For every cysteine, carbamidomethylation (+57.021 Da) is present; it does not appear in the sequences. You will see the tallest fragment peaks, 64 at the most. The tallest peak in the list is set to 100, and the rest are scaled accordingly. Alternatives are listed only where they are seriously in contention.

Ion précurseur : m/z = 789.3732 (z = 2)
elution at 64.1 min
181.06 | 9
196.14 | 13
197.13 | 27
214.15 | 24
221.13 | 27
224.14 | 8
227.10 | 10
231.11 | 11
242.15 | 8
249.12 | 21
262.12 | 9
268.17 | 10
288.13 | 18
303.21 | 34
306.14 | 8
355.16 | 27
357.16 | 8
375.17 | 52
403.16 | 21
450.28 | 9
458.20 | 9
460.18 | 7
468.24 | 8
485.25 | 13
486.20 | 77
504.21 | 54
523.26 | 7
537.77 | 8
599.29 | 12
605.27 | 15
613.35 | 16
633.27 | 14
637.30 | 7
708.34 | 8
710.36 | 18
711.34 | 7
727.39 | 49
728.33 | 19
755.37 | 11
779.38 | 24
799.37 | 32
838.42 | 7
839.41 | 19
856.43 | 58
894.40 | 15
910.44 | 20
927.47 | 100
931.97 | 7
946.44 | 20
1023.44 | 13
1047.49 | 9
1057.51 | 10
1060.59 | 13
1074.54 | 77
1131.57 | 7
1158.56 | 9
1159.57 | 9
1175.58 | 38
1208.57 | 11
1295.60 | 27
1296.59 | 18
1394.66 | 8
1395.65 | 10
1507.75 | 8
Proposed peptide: (-17.03)-QSGFTFAENYFRK, secure, 99%
Chemical formula: C74H100N18O21; Calculated mass: 1576.7310 Da; Explained intensity: 61%; Cleavages seen: 8 of 12
Annotation: 303.21 is y2 | 450.28 is y3 | 613.35 is y4 | 727.39 is y5 | 856.43 is y6 | 927.47 is y7 | 1074.54 is y8 | 537.77 is y8(2+) | 1175.58 is y9 | 403.16 is b4 | 504.21 is b5 | 710.36 is y5-17 | 838.42 is y6-18 | 839.41 is y6-17 | 910.44 is y7-17 | 1057.51 is y8-17 | 1158.56 is y9-17 | 181.06 is b2-18 | 486.20 is b5-18 | 633.27 is b6-18 | 375.17 is a4 | 221.13 is int(FT-28) | 231.11 is int(FT-18) | 249.12 is int(FT) | 288.13 is int(GFT-18) | 306.14 is int(GFT)
Likely interfering peptide: QLFNPEQLVSGKEDAANNYAR [z=3] - 242.15 is b2 | 523.26 is y4 | 637.30 is y5 | 708.34 is y6 | 779.38 is y7 | 894.40 is y8 | 1023.44 is y9 | 1208.57 is y11 | 1295.60 is y12 | 1394.66 is y13 | 1507.75 is y14

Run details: The sample analysed here came from Leishmania mexicana MHOM/GT/2001/U1103. Recorded for this sample: strain: MHOM/GT/2001/U1103 Cas9 T7; material: flagellar skeletons (axonemes) of promastigotes; genotype: parental (Cas9 T7); extract: detergent- and salt-insoluble flagellar skeleton fraction. Protein digestion was performed with trypsin. MS instrument: Q Exactive | fragmentation: HCD.